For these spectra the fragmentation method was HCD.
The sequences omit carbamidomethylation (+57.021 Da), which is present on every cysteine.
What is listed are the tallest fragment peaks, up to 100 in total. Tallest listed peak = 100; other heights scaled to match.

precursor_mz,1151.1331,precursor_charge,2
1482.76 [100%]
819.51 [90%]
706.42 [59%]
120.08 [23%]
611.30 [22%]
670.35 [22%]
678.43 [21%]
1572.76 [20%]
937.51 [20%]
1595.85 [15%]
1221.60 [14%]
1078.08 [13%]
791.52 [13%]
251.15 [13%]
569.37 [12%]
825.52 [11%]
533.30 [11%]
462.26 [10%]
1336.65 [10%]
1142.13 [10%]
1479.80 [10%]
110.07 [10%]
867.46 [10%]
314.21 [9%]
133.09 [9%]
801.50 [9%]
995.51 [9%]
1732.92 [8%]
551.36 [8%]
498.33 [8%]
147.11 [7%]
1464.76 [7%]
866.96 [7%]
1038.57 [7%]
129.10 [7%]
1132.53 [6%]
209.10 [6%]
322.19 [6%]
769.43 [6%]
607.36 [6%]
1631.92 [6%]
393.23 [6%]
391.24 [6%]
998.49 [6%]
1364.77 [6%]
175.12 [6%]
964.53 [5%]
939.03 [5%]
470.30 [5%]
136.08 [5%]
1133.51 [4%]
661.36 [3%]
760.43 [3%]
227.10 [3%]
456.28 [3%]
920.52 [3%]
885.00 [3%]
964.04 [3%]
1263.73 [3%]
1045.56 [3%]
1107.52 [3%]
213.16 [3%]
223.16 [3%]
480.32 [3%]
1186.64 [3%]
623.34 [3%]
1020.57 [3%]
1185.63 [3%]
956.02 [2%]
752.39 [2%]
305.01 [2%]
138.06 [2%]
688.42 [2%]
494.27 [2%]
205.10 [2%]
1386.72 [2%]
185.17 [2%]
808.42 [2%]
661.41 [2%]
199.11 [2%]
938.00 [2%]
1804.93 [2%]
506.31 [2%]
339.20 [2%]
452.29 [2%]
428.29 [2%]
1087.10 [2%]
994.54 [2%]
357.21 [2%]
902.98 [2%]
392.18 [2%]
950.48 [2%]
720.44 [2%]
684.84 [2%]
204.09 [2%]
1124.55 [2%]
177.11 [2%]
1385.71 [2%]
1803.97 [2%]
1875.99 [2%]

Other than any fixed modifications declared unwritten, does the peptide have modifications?
No.

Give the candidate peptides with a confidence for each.
LVTLAAHLPAEFTPAVHASLDK, probability 99%

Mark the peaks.
ion	m/z
y(14)	1482.76
b(8)	819.51
b(7)	706.42
immonium F	120.08
y(6)	670.35
a(7)	678.43
y(9)	937.51
y(15)	1595.85
b(21)++	1078.08
a(8)	791.52
internal-HL	251.15
b(6)	569.37
y(5)	533.30
y(4)	462.26
parent-H2O++	1142.13
immonium H	110.07
y(16)++ M+1	867.46
b(3)	314.21
b(8)-H2O	801.50
y(16)	1732.92
b(6)-H2O	551.36
b(5)	498.33
y(1)	147.11
y(14)-H2O	1464.76
y(16)++	866.96
y(10)	1038.57
y(1)-H2O	129.10
internal-AH	209.10
internal-AHL	322.19
y(7)	769.43
b(16)	1631.92
internal-LAAH	393.23
b(13)	1364.77
b(19)++ M+1	964.53
b(18)++	920.52
b(17)++	885.00
b(19)++	964.04
b(12)	1263.73
b(2)	213.16
internal-HL-CO	223.16
b(5)-H2O	480.32
y(11) M+1	1186.64
b(20)++	1020.57
y(11)	1185.63
y(7)-NH3	752.39
b(7)-H2O	688.42
y(13) M+1	1386.72
a(2)	185.17
internal-TP	199.11
y(18)++	938.00
y(19)++	994.54
y(3)-H2O	357.21
y(13)-NH3++	684.84
y(13)	1385.71
y(17)	1803.97